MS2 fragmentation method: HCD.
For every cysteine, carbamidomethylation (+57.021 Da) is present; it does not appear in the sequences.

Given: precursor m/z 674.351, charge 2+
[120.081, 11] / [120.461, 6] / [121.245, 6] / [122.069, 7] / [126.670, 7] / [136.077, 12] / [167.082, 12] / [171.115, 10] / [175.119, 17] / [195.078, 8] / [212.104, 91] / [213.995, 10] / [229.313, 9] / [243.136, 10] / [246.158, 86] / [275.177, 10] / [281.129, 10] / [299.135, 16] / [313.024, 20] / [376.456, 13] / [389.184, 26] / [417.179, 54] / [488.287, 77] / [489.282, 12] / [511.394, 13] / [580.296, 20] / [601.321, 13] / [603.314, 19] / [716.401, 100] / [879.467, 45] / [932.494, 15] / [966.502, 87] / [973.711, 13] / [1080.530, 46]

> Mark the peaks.
175.119 y1, 246.158 y2, 488.287 y4, 603.314 y5, 716.401 y6, 879.467 y7, 966.502 y8, 1080.530 y9, 171.115 b2, 580.296 y10-18^2, 212.104 int. PN, 243.136 int. IE, 281.129 int. PNS-18, 299.135 int. PNS, 136.077 Imm-Y

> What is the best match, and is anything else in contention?
#1 VAPNSYIDIEAR [0.99]